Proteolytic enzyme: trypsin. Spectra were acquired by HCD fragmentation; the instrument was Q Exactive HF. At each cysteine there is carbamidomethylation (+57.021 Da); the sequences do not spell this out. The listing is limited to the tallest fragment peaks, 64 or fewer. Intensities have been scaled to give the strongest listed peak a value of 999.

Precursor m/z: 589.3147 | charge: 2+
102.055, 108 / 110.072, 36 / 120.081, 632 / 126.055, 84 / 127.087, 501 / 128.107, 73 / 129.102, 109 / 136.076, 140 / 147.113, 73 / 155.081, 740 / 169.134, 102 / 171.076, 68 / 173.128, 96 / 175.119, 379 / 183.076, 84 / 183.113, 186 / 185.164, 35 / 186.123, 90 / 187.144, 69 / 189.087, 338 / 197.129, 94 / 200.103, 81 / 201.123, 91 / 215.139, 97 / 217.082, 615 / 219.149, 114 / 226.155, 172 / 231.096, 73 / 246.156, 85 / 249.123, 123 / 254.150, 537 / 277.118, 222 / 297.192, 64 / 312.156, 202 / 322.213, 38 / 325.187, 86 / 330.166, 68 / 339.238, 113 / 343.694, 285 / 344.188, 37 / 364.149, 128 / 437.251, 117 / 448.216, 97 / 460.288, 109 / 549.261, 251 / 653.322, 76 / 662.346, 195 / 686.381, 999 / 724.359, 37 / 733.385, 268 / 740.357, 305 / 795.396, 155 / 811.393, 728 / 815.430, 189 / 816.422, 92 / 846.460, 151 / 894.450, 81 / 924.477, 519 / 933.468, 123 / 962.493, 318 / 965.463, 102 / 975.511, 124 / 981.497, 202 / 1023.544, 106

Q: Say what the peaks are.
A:
* 175.12 = y1 +R
* 437.25 = y3 +YV
* 653.32 = y5 +TD
* 740.36 = y6 +S
* 811.39 = y7 +A
* 924.48 = y8 +I
* 1023.54 = y9 +V
* 155.08 = b2 +GP
* 254.15 = b3 +V
* 127.09 = a2
* 226.16 = a3
* 136.08 = imm(Y)

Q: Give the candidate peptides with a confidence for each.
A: GPVIASTDYVR
How sure: confident, 99%